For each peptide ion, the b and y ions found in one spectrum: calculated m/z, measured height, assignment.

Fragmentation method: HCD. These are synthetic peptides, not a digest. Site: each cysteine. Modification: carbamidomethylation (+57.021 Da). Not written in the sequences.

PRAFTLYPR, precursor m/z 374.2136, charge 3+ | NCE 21
<pre>
136.589; 4 = y2^2
175.119; 10 = y1
218.121; 12 = y3^2
236.637; 4 = b4^2
254.161; 3 = b2
272.172; 87 = y2
274.663; 4 = y4^2
287.161; 14 = b5^2
325.198; 3 = b3
343.703; 6 = b6^2
435.235; 100 = y3
472.267; 23 = b4
512.290; 2 = y8^2
548.319; 38 = y4
573.314; 59 = b5
649.367; 5 = y5
686.398; 51 = b6
849.462; 2 = b7
</pre>

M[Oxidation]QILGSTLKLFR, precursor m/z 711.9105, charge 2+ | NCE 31
<pre>
175.119; 11 = y1
276.101; 77 = b2
322.187; 11 = y2
389.185; 90 = b3
435.271; 12 = y3
461.279; 3 = y8^2
502.269; 9 = b4
517.821; 10 = y9^2
559.291; 2 = b5
563.366; 9 = y4
574.364; 12 = y10^2
638.393; 3 = y11^2
646.323; 1 = b6
676.450; 6 = y5
777.498; 10 = y6
864.530; 16 = y7
921.552; 100 = y8
1034.636; 99 = y9
1101.634; 2 = b10
1147.720; 44 = y10
1275.778; 3 = y11
</pre>

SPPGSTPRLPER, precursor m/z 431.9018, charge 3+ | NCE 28
<pre>
175.119; 3 = y1
185.092; 7 = b2
506.780; 8 = y9^2
555.307; 100 = y10^2
603.833; 1 = y11^2
</pre>

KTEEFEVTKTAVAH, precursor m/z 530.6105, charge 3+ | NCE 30
<pre>
156.077; 100 = y1
227.114; 34 = y2
230.150; 15 = b2
313.685; 13 = y6^2
326.182; 6 = y3
364.208; 13 = y7^2
397.219; 13 = y4
413.743; 13 = y8^2
488.235; 6 = b4
498.267; 43 = y5
551.798; 15 = y10^2
616.320; 19 = y11^2
626.362; 18 = y6
632.825; 7 = b11^2
635.304; 8 = b5
680.841; 29 = y12^2
682.359; 6 = b12^2
727.410; 28 = y7
731.365; 69 = y13^2
764.346; 21 = b6
826.478; 9 = y8
863.415; 23 = b7
955.521; 7 = y9
964.462; 13 = b8
</pre>